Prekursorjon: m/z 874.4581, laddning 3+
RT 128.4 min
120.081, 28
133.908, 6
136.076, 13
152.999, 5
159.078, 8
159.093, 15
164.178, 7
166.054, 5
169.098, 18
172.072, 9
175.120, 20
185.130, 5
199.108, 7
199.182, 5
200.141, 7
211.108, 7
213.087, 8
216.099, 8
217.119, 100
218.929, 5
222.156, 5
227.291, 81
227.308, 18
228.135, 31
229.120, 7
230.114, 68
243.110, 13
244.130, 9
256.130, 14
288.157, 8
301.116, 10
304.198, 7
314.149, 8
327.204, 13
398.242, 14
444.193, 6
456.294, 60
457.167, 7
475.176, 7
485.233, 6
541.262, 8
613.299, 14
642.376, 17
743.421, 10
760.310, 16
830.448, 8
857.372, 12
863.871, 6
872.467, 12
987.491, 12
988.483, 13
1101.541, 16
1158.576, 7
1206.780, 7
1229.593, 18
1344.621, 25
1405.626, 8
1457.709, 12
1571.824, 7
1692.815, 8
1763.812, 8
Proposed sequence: LNVALSGPVEALLDGANDETWPAIR (99%)
Mods: none
Precursor mass error: +1.1 ppm
Order not fixed by the main ion series: L1-N2, L5-L12, G15-A16, P22-I24
Ion assignments: 159.093: imm(W); 175.120: y1; 200.141: a2; 211.108: b2-NH3; 228.135: b2; 243.110: int. GAN; 301.116: int. AND; 327.204: b3; 398.242: b4; 456.294: y4; 642.376: y5; 743.421: y6; 872.467: y7; 987.491: y8; 1101.541: y9; 1229.593: y11; 1344.621: y12; 1457.709: y13

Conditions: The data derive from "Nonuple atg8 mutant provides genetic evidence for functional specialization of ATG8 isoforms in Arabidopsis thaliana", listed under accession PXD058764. Species sampled: Arabidopsis thaliana. The sample: strain: Col-0; material: seedlings, 7-day-old; extract: streptavidin pull-down of biotinylated proteins, on-bead trypsin digest. Proteins were proteolysed with trypsin. The measurements used Orbitrap Exploris 480 as the mass spectrometer and HCD for fragmentation.